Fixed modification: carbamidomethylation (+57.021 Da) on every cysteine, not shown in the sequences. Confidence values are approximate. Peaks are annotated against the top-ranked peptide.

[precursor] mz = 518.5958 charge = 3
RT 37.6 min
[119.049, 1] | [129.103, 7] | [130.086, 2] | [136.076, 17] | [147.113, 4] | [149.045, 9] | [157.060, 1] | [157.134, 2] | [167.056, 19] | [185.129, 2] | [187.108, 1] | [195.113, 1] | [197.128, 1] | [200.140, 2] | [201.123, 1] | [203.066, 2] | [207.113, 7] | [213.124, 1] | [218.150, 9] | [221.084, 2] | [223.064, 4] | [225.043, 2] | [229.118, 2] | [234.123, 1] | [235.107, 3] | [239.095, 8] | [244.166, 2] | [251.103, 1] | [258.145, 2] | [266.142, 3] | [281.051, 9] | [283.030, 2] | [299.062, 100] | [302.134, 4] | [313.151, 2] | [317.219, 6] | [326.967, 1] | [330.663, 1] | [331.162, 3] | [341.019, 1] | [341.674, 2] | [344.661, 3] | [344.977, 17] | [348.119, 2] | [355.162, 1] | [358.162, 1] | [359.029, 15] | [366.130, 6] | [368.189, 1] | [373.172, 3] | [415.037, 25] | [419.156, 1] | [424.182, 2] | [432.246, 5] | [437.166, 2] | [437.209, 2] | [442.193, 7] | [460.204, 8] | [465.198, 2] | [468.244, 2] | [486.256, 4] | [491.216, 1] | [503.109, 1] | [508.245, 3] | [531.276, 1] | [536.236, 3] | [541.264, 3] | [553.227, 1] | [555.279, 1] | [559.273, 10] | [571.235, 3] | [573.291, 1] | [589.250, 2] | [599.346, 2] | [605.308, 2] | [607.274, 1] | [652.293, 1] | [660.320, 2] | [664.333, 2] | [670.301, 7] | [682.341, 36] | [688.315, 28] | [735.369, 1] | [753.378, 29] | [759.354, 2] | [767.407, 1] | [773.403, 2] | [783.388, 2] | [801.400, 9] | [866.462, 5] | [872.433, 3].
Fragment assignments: 147.11: y1+ +K; 218.15: y2+ +A; 317.22: y3+ +V; 432.25: y4+ +D; 682.34: y6+ +YS; 341.67: y6++; 753.38: y7+ +A; 866.46: y8+ +I; 203.07: b2+ +SD; 331.16: b3+ +K; 460.20: b4+ +E; 559.27: b5+ +V; 688.32: b6+ +E; 344.66: b6++; 801.40: b7+ +I; 872.43: b8+ +A; 129.10: y1-H2O+; 130.09: y1-NH3+; 200.14: y2-H2O+; 201.12: y2-NH3+; 664.33: y6-H2O+; 735.37: y7-H2O+; 368.19: y7-H2O++; 313.15: b3-H2O+; 442.19: b4-H2O+; 541.26: b5-H2O+; 670.30: b6-H2O+; 783.39: b7-H2O+; 531.28: a5+; 660.32: a6+; 773.40: a7+; 302.13: SDV internal; 348.12: YSD-H2O internal; 355.16: DKE-H2O internal; 358.16: EVE internal; 366.13: YSD internal; 373.17: DKE internal; 437.17: AYSD internal; 465.20: YSDV internal; 486.26: KEVE internal; 136.08: imm. Y
Peptide candidates:
1. SDKEVEIAYSDVAK	0.99
Modified residues: none
Chemical formula: C67H108N16O26
Calculated mass: 1552.7621 Da
Cleavages seen: 11 of 13
Organism: Homo sapiens
Residues the ladder does not order: S1-D2, Y9-S10

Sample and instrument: Sample from Homo sapiens. Which fragmentation method? HCD.